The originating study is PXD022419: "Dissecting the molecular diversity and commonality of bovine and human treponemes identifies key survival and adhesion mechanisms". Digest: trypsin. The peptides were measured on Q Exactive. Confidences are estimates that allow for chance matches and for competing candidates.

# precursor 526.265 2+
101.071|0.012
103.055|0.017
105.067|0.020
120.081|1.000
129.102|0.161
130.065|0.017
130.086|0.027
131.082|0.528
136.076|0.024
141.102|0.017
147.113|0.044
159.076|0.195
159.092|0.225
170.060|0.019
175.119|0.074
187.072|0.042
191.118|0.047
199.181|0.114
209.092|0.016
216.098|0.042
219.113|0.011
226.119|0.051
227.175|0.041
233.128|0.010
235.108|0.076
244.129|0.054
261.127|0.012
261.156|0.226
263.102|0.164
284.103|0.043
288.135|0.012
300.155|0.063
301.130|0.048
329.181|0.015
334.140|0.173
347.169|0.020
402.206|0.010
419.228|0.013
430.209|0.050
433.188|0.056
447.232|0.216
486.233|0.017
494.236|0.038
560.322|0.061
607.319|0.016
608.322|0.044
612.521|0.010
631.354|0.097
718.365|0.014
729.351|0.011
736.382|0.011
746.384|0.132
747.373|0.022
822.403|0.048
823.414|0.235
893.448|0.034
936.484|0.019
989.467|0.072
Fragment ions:
  147.113 y_1
  261.156 y_2
  447.232 y_3
  560.322 y_4
  631.354 y_5
  746.384 y_6
  893.448 y_7
  159.076 b_2
  129.102 y_1-H2O
  130.086 y_1-NH3
  244.129 y_2-NH3
  430.209 y_3-NH3
  729.351 y_6-NH3
  288.135 b_3-H2O
  131.082 a_2
  187.072 int(DA)
  191.118 int(AF-CO)
  219.113 int(AF)
  235.108 int(FD-CO)
  263.102 int(FD)
  300.155 int(DAL)
  301.130 int(WN)
  334.140 int(AFD)
  486.233 int(DALW)
  120.081 imm(F)
  159.092 imm(W)
Peptide matches: {"SAFDALWNK": "99%"}
PTMs: none
Chemical formula: C49H70N12O14
Explained intensity: 76%
From protein: Signal peptide peptidase SppA (sppA, S5ZZ90)
Position in protein: 229-237
Neutral mass: 1050.515 Da
Order not fixed by the main ion series: S1-A2